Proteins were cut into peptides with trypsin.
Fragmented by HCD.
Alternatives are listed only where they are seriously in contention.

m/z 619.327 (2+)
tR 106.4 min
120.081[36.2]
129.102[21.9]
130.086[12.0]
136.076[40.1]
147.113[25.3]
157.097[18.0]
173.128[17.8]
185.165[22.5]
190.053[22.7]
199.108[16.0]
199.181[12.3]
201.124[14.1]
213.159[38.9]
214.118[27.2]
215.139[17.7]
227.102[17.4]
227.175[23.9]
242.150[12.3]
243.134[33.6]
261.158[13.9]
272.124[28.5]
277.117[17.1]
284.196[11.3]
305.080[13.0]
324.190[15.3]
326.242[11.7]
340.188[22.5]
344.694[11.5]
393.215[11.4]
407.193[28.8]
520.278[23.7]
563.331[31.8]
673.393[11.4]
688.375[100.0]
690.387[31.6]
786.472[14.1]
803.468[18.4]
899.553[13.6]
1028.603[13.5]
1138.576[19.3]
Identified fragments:
  136.076 imm Y
  690.387 y6
  407.193 y3
  272.124 b3
  147.113 y1
  520.278 y4
  129.102 a2
  1138.576 y10
  803.468 y7
  157.097 b2
  130.086 y1-NH3
  284.196 internal LGI
Sequence: VGDYLGILMEK
Assignment confidence: 99%
Mods: none | Formula: C56H92N12O17S | Matched intensity: 31%